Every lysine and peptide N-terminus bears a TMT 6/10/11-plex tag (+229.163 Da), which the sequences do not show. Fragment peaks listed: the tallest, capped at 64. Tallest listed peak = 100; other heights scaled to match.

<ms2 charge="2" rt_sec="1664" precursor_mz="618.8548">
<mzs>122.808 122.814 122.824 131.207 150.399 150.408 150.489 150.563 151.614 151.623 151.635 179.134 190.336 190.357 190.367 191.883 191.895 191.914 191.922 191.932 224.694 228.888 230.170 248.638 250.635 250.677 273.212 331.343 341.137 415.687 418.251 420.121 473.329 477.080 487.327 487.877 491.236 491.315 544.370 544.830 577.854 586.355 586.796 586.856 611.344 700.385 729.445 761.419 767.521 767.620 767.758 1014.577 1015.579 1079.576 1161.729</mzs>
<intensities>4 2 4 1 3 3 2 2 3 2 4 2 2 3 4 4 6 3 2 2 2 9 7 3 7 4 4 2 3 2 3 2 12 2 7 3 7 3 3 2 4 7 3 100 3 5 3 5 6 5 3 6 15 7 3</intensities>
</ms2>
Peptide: STM(ox)QAPK
How sure: 90%
Modifications: oxidation on M3
Elemental formula: C47[13C]8H95N11[15N]2O16S
Precursor mass error: +0.1 ppm
Share of listed intensity explained: 40%
Protein match: Large ribosomal subunit protein uL5 (rplE, A0A0E3CPH7)
Taxon: Lacticaseibacillus rhamnosus
Neutral mass: 1235.695 Da
Assignments: 586.86 p-CH4SO++ | 473.33 y2+ | 230.17 tag ion | 700.39 b5-CH4SO+ | 544.37 y3+ | 418.25 b2+

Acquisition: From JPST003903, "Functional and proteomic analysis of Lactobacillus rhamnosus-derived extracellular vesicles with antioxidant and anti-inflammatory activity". Organism: Lacticaseibacillus rhamnosus. The sample: strain: BS-Pro-8 (KCTC 15876BP); material: bacterial vesicles (extracellular vesicles and cell-derived vesicles, pooled); method: TMT 6-plex, nano-LC C18, Orbitrap Exploris 480; tmt channels: extracellular vesicles and cell-derived vesicles. The protein sample was treated with trypsin for digestion. Fragmentation was carried out by HCD.